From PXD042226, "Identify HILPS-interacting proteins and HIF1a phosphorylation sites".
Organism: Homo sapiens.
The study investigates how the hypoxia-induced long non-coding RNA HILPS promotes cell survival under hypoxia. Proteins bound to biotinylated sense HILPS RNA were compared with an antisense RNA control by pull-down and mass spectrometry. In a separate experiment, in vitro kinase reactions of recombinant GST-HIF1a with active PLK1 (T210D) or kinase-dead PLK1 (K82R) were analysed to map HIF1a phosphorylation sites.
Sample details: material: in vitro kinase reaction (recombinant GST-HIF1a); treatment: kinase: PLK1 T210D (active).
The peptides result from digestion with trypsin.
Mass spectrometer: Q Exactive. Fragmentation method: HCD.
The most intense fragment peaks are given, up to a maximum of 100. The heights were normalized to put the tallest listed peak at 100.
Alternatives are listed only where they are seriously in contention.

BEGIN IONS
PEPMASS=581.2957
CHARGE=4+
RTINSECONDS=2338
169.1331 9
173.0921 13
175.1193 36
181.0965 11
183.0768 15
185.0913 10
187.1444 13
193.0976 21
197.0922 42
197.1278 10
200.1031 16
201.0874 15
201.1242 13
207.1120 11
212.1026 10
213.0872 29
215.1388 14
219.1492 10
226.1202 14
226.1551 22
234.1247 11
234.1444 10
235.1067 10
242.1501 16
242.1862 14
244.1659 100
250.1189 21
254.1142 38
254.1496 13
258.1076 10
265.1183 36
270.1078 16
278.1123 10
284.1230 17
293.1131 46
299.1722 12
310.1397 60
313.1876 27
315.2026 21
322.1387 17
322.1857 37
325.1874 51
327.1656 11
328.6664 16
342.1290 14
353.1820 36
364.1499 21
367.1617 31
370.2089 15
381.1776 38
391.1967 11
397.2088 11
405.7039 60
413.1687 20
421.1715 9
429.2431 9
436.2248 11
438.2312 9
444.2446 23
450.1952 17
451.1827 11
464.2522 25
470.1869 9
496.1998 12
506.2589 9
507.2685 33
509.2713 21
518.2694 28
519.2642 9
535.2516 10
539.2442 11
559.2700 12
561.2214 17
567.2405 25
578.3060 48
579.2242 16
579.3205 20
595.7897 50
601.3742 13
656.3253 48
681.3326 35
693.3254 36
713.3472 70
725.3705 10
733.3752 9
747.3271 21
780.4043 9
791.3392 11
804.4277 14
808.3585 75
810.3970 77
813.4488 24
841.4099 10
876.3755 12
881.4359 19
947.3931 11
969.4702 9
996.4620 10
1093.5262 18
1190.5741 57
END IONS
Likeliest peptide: SAYEAGIQALKPPDAPGPDEAPK (high)
Mods: none
Elemental formula: C103H160N26O35
Monoisotopic mass: 2321.1539 Da
Error: -0.1 ppm
Intensity explained: 44%
Backbone bonds with an ion: 13 of 22
Protein's organism: Homo sapiens
Observed mass: 2321.154 Da
Annotation: internal APG at 226.1202, y2-H2O at 226.1551, internal AGI at 242.1501, y2 at 244.1659, internal EAG at 258.1076, internal GPD at 270.1078, internal PDA at 284.1230, internal GIQ at 299.1722, internal PPD at 310.1397, internal IQA at 313.1876, y3 at 315.2026, b3 at 322.1387, y6++ at 328.6664, internal PDE at 342.1290, internal AYE at 364.1499, internal PGPD at 367.1617, internal AGIQ at 370.2089, internal PPDA at 381.1776, y8++ at 405.7039, internal PDEA at 413.1687, internal YEAG at 421.1715, y4 at 444.2446, b4 at 451.1827, internal PPDAPG at 535.2516, y5 at 559.2700, internal PGPDEA at 567.2405, y12++ at 595.7897, y6 at 656.3253, y7 at 713.3472, y8 at 810.3970, y9 at 881.4359, y10 at 996.4620, y11 at 1093.5262, y12 at 1190.5741